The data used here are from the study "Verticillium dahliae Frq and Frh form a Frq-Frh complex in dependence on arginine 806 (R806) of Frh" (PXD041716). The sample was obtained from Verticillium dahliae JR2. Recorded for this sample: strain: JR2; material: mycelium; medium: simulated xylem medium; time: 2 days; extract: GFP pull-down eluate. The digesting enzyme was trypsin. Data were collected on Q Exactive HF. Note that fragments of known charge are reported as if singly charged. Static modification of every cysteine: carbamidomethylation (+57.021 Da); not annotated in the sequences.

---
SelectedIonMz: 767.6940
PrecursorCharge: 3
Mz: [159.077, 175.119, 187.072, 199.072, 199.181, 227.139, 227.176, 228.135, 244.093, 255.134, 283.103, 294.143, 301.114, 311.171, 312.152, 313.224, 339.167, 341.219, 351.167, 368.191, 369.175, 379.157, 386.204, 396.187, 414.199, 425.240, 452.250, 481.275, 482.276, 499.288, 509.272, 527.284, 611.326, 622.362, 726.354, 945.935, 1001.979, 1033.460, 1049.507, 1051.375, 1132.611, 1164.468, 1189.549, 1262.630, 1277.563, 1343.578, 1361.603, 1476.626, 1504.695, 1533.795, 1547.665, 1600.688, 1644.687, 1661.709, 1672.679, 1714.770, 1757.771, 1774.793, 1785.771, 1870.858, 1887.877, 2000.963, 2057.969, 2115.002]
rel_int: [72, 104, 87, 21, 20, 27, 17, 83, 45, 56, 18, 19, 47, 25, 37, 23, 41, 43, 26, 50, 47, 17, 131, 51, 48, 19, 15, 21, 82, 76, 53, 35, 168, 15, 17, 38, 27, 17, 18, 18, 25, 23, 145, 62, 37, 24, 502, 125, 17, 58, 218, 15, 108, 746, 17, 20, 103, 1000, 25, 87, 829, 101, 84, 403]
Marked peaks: y15+ (1774.793); y16+ (1887.877); y14+ (1661.709); y11+ (1361.603); y19+ (2115.002); y13+ (1547.665); y5+ (611.326); y9+ (1189.549); a5+ (386.204); y12+ (1476.626); y14-NH3+ (1644.687); y1+ (175.119); y15-NH3+ (1757.771); y17+ (2000.963); b2+ (187.072); y16-NH3+ (1870.858); y18+ (2057.969); int(LN) (228.135); a6+ (499.288); a2+ (159.077); b6-H2O+ (509.272); b5-H2O+ (396.187); b5+ (414.199); b4+ (301.114); b3+ (244.093); int(LLN) (341.219); b6+ (527.284); int(LL-CO) (199.181); b4-H2O+ (283.103); y8+ (1033.460); y6+ (726.354); int(LL) (227.176); b7-H2O+ (622.362)
First choice: GEGGLLLNADGDRFCDELGHR - 99%
Modifications: only the fixed ones
Precursor error: -0.1 ppm
Share of listed intensity explained: 86%
Cleavages seen: 14 of 20
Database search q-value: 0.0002
Measured neutral mass: 2300.060 Da
Residues whose order the peaks leave open: G1-E2, G11-D12, F14-C15, E17-H20